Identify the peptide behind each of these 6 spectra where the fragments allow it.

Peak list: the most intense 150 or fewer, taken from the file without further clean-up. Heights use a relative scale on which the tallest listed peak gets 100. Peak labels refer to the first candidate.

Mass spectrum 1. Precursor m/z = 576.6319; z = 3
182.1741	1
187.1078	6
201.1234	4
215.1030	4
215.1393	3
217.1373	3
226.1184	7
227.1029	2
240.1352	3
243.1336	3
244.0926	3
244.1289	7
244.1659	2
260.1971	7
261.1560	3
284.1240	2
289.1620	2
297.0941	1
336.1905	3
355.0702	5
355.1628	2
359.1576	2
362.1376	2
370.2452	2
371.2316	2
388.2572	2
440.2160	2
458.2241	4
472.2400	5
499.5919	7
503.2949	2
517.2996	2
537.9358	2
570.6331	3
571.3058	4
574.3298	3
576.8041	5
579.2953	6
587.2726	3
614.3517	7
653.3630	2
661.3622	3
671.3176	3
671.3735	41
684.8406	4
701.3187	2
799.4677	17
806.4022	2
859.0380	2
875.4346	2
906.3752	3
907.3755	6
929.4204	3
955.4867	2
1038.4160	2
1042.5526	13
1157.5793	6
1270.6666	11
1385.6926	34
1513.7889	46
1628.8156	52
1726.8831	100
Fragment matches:
187.1078 a2
215.1030 b2
227.1029 internal PE
244.0926 internal NE
244.1289 internal DK
260.1971 y2
284.1240 internal GPE
336.1905 y6++
355.1628 internal PEQ
359.1576 internal DKD
370.2452 y3-H2O
371.2316 y3-NH3
388.2572 y3
440.2160 b4-H2O
458.2241 b4
472.2400 internal DKDI
517.2996 y4
570.6331 precursor-H2O+++
571.3058 b5
579.2953 y10++
614.3517 y5
653.3630 y6-H2O
671.3735 y6
684.8406 y12-NH3++
799.4677 y7
806.4022 y14-NH3++
929.4204 b8
1042.5526 y9
1157.5793 y10
1270.6666 y11
1385.6926 y12
1513.7889 y13
1628.8156 y14
Hits:
- VDKDIDNEKGPEQLK, probability 0.99
Protein match: Protein SPA2 (SPA2, P23201) | Organism: Saccharomyces cerevisiae | Observed mass: 1726.874 Da

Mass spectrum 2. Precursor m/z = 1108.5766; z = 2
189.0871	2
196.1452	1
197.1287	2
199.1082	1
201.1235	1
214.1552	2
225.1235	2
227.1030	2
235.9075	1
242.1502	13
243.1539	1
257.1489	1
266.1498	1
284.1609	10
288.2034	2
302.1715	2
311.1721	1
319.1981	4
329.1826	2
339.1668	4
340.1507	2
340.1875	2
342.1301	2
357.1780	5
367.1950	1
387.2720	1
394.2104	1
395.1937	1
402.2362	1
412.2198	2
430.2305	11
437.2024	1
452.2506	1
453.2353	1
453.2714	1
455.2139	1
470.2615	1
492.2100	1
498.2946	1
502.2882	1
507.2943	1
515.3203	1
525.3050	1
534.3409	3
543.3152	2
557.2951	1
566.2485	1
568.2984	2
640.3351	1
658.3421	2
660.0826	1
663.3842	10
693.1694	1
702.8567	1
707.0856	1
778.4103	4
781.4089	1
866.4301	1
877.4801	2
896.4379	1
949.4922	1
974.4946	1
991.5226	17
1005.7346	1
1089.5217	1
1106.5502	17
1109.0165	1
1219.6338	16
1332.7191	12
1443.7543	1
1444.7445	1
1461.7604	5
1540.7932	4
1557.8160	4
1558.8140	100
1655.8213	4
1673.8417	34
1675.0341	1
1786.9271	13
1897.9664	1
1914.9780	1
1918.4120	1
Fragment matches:
189.0871 b2
199.1082 internal PE-CO
201.1235 internal SI
214.1552 internal IQ-CO
227.1030 internal PE
242.1502 internal IQ
243.1539 internal IQ 13C
284.1609 b3-H2O
288.2034 y2
302.1715 b3
311.1721 internal SIQ-H2O
329.1826 internal SIQ
340.1875 internal PEL
342.1301 internal DPE
357.1780 internal QID
387.2720 y3
402.2362 a4
412.2198 b4-H2O
430.2305 b4
453.2714 internal PELL
455.2139 internal IDPE
470.2615 internal IQID
515.3203 a5
525.3050 b5-H2O
534.3409 y4
543.3152 b5
568.2984 internal PELLD
640.3351 b6-H2O
658.3421 b6
663.3842 y5
778.4103 y6
866.4301 b8-H2O
877.4801 y7
974.4946 y8-NH3
991.5226 y8
1089.5217 y9-NH3
1106.5502 y9
1219.6338 y10
1332.7191 y11
1443.7543 y12-H2O
1444.7445 y12-NH3
1461.7604 y12
1540.7932 y13-H2O
1558.8140 y13
1655.8213 y14-H2O
1673.8417 y14
1786.9271 y15
1897.9664 y16-NH3
1914.9780 y16
Hits:
- TSIQIDPELLDNVDEFVIR, probability 0.99
Protein match: Translation initiation factor eIF2B subunit epsilon (GCD6, P32501) | Organism: Saccharomyces cerevisiae | Observed mass: 2215.139 Da

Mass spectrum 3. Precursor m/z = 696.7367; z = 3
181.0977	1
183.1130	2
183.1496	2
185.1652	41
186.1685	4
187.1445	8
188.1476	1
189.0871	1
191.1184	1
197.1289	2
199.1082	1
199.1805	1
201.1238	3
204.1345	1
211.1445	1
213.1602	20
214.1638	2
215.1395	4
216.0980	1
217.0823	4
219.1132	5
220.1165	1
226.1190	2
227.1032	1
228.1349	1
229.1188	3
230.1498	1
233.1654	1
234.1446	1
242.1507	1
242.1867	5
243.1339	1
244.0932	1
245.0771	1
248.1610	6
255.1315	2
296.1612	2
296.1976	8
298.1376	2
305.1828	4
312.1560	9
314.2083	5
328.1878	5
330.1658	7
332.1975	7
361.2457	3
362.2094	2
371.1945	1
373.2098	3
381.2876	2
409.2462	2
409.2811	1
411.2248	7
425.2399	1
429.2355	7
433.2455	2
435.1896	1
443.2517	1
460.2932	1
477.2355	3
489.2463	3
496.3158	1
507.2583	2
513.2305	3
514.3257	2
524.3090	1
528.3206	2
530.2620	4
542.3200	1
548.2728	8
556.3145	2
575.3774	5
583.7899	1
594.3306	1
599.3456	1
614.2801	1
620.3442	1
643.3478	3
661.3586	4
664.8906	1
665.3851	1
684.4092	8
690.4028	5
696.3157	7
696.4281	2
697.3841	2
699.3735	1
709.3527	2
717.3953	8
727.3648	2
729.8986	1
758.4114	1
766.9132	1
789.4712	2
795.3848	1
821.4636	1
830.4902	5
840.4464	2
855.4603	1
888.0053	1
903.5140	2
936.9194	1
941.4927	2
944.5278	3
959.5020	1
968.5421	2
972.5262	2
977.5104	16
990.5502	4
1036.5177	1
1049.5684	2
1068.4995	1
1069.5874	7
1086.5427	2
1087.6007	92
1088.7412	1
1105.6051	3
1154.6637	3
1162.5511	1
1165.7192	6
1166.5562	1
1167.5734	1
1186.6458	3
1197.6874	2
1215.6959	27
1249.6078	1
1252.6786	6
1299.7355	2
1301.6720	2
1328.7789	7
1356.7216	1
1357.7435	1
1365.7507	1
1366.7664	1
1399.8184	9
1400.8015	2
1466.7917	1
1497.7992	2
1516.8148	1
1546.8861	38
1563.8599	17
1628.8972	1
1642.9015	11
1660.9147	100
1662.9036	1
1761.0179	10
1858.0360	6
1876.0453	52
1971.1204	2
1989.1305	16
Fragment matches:
185.1652 a2
186.1685 a2 13C
187.1445 internal TI-CO
188.1476 internal TI-CO 13C
189.0871 internal DT-CO
191.1184 internal FA-CO
197.1289 internal TI-H2O
201.1238 internal LD-CO
213.1602 b2
214.1638 b2 13C
215.1395 internal TI
217.0823 internal DT
219.1132 internal FA
220.1165 internal FA 13C
229.1188 internal LD
230.1498 y2-H2O
242.1867 internal LK
248.1610 y2
312.1560 internal LDT-H2O
328.1878 b3
330.1658 internal LDT
332.1975 internal IFA
361.2457 y3
362.2094 internal TIF
411.2248 b4-H2O
429.2355 b4
433.2455 internal TIFA
443.2517 y8-H2O++
460.2932 internal FALK
477.2355 internal DTIF
513.2305 internal PSNVD
514.3257 a5
524.3090 b5-H2O
542.3200 b5
575.3774 y5
599.3456 y11-H2O++
614.2801 internal PSNVDT
664.8906 y12++
690.4028 y6
789.4712 y7
830.4902 y15++
903.5140 y8
990.5502 y9
1069.5874 y10-H2O
1087.6007 y10
1197.6874 y11-H2O
1215.6959 y11
1299.7355 b12
1328.7789 y12
1399.8184 y13
1546.8861 y14
1761.0179 y16
1858.0360 y17-H2O
1876.0453 y17
1971.1204 y18-H2O
1989.1305 y18
Hits:
- VLDTIFALKPSNVDTLLTK, probability 0.99
Protein match: Ribosomal RNA-processing protein 12 (RRP12, Q12754) | Organism: Saccharomyces cerevisiae | Observed mass: 2087.188 Da

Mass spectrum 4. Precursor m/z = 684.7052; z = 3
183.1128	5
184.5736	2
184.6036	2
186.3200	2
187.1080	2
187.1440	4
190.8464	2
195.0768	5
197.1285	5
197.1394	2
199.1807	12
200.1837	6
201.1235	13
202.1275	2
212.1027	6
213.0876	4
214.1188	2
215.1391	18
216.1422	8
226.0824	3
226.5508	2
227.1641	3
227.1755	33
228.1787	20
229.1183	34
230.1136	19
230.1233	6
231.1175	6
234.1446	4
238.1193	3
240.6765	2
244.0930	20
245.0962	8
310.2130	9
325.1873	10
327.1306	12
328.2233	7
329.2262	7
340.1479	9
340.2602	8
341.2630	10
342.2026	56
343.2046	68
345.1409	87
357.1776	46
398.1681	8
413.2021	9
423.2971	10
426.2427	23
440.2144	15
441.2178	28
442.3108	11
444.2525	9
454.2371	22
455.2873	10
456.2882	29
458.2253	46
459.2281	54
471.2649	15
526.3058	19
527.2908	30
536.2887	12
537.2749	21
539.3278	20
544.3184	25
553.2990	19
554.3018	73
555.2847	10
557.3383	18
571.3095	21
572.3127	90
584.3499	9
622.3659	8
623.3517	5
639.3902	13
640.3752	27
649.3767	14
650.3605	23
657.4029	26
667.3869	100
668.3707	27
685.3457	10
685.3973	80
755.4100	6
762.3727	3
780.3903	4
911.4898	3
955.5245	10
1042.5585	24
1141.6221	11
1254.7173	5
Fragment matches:
213.0876 b2-H2O
234.1446 y2
426.2427 y7-NH3++
571.3095 y10++
623.3517 y5-H2O
755.4100 y6
780.3903 b8-H2O
911.4898 b9
955.5245 y8
1042.5585 y9
1141.6221 y10
1254.7173 y11
Hits:
- ETAPNATLLVSSLNLFFSK, probability 0.90
Protein match: Midasin (MDN1, Q12019) | Organism: Saccharomyces cerevisiae | Observed mass: 2051.094 Da

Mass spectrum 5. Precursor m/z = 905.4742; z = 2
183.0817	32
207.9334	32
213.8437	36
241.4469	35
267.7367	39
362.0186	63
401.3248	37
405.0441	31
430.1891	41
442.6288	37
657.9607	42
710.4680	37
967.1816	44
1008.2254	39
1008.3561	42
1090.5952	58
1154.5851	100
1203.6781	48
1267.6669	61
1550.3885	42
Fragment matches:
430.1891 b5
1090.5952 y10-CH4SO
1154.5851 y10
1203.6781 y11-CH4SO
1267.6669 y11
Hits:
- SDGGLLITLLEM[+15.9949]AFASR, probability 0.60
- something unlisted, probability 0.40
Observed mass: 1808.934 Da

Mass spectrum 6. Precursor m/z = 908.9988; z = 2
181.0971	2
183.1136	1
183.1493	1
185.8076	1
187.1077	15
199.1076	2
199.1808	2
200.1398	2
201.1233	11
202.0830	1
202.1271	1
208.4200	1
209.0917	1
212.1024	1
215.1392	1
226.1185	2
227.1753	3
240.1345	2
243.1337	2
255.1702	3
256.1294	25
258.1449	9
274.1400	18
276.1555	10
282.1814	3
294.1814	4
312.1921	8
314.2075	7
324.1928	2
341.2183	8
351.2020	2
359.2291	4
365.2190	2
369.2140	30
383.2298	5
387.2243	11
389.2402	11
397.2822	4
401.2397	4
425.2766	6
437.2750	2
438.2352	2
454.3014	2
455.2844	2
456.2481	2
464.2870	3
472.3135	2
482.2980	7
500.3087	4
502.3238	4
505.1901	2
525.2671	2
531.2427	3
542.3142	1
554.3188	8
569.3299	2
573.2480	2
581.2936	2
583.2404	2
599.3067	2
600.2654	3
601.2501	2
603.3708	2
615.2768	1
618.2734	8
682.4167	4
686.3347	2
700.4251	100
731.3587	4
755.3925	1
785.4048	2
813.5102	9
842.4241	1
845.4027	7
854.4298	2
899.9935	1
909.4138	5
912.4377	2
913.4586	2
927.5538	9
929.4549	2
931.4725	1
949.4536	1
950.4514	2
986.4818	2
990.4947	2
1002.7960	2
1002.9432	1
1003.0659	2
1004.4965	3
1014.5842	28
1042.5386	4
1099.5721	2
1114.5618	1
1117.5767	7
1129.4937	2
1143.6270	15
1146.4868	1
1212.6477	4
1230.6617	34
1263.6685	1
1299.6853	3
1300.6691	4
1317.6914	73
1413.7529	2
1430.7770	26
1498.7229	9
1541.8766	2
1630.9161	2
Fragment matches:
181.0971 internal PT-H2O
183.1136 internal SL-H2O
187.1077 b2
199.1076 internal PT
199.1808 internal LL-CO
201.1233 internal SL
202.0830 internal SN
202.1271 internal SL 13C
215.1392 internal TL
227.1753 internal LL
243.1337 internal IE
256.1294 b3-H2O
258.1449 y2-H2O
274.1400 b3
276.1555 y2
294.1814 internal IPT-H2O
312.1921 internal IPT
314.2075 internal SLL
359.2291 a4
369.2140 b4-H2O
387.2243 b4
389.2402 y3
401.2397 internal SLLS
425.2766 internal IPTL
472.3135 a5
482.2980 b5-H2O
500.3087 b5
502.3238 y4
554.3188 internal PTLIE
569.3299 b6-H2O
603.3708 y5
682.4167 y6-H2O
700.4251 y6
785.4048 b8-H2O
813.5102 y7
899.9935 precursor-H2O++
927.5538 y8
986.4818 b10-H2O
1004.4965 b10
1014.5842 y9
1099.5721 b11-H2O
1117.5767 b11
1143.6270 y10
1212.6477 y11-H2O
1230.6617 y11
1299.6853 y12-H2O
1300.6691 y12-NH3
1317.6914 y12
1413.7529 y13-NH3
1430.7770 y13
Hits:
- SVSLLSSESNIPTLIEK, probability 0.99
Protein match: Nucleoporin NUP84 (NUP84, P52891) | Organism: Saccharomyces cerevisiae | Observed mass: 1815.983 Da

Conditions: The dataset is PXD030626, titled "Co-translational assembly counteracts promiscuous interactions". Sample source (organism): Saccharomyces cerevisiae. For digestion, trypsin was used. The mass spectrometer used for acquisition was Orbitrap Fusion Lumos. Processing: isotope clusters collapsed and converted to charge 1; other peaks left as measured.